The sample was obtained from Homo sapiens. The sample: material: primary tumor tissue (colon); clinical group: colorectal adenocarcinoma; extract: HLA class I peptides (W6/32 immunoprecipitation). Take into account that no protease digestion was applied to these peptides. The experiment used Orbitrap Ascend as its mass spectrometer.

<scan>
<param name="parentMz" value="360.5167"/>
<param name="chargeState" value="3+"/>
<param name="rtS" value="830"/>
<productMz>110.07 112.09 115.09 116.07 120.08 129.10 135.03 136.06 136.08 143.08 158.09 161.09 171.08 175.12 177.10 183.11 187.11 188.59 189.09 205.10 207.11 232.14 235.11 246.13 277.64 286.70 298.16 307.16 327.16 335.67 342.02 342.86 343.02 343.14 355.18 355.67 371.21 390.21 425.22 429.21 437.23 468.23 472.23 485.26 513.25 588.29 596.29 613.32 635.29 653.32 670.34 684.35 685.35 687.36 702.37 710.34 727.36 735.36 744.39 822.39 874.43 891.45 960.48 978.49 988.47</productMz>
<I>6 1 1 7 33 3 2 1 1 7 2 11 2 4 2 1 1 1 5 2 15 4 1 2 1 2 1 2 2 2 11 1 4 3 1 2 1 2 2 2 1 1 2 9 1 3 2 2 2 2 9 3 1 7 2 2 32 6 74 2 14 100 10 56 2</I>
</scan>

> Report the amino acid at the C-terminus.
R, arginine.

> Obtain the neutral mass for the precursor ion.
Multiplying (m/z − 1.00728) by 3 gives a neutral mass of 1078.528 Da.

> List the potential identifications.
{"TSFGGQNRGR": "99%"}

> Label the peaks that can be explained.
y8 (891.45); y7 (744.39); y9 (978.49); imm F (120.08); y7-NH3 (727.36); int SF-CO (207.11); y8-NH3 (874.43); a2 (161.09); y9-H2O (960.48); y4-NH3 (485.26); y6-NH3 (670.34); y6 (687.36); b2 (189.09); y1 (175.12); y2 (232.14); int FG-CO (177.10); int FG (205.10); y6-NH3²⁺ (335.67); y5-NH3²⁺ (307.16); y1-NH3 (158.09); b2-H2O (171.08); y5-NH3 (613.32); int SF (235.11); imm R-NH3 (112.09); y3-NH3 (371.21)

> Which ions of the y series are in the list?
y1, y2, y6, y7, y8 and y9.

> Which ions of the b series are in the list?
b2.

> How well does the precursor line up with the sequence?
Theoretical m/z = 360.5162, thus error = +1.4 ppm.

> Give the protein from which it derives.
Protein Smaug homolog 1 (SAMD4A, Q9UPU9), residues 156 to 165.